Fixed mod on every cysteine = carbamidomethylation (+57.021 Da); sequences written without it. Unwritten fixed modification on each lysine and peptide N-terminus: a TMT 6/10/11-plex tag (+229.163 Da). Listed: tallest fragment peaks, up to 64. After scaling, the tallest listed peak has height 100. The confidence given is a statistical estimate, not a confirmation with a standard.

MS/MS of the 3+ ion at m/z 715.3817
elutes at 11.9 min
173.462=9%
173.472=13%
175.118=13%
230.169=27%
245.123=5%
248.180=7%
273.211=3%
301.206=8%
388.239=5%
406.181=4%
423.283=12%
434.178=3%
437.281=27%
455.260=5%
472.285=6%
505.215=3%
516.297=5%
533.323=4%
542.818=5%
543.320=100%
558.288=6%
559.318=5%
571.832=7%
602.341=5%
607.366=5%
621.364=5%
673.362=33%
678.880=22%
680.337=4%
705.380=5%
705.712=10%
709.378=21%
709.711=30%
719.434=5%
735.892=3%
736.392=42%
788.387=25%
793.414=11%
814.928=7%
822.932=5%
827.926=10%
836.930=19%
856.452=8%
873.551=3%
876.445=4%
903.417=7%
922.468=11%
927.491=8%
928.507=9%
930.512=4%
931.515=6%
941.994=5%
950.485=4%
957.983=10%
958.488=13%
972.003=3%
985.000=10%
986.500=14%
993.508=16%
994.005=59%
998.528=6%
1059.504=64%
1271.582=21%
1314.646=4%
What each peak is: 175.118 y1 +R, 472.285 y4 +PIS, 559.318 y5 +S, 673.362 y6 +N, 788.387 y7 +D, 903.417 y8 +D, 1059.504 y10 +GV, 1271.582 y12 +PN[+0.9840], 814.928 y13++ +K, 922.468 y15++ +SQ, 301.206 b1 +A, 388.239 b2 +S, 516.297 b3 +Q, 873.551 b4 +K, 437.281 b4++, 543.320 b6++ +PN[+0.9840], 571.832 b7++ +G, 621.364 b8++ +V, 678.880 b9++ +D, 736.392 b10++ +D, 793.414 b11++ +N, 836.930 b12++ +S, 941.994 b14++ +PI, 245.123 y2-NH3, 455.260 y4-NH3, 827.926 b12-H2O++, 876.445 b13-H2O++, 273.211 a1, 709.378 parent-H2O+++, 709.711 parent-NH3+++, 230.169 whole tag
Suggested sequence: ASQKPN[+0.9840]GVDDNSPISR, 0.99
Modifications: deamidation on N6
Chemical formula: C84[13C]8H152N24[15N]2O32
Theoretical neutral mass: 2143.1275 Da
Mass error: -2.0 ppm
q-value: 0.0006
Species: Chaetomium thermophilum

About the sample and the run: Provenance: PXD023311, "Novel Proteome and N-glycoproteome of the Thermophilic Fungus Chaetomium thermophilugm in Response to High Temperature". The sample was prepared from Thermochaetoides thermophila. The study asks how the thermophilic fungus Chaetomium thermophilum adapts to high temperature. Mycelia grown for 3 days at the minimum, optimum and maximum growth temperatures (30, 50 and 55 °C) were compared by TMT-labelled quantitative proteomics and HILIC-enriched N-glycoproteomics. The sample: strain: CGMCC 3.17990; material: mycelium; medium: CCM medium; time: 3 days growth; temperature: 30, 50 and 55 °C mixed in one TMT set; fraction: 10. Protease used: trypsin. Instrument used: Q Exactive Plus. Fragmentation used: HCD.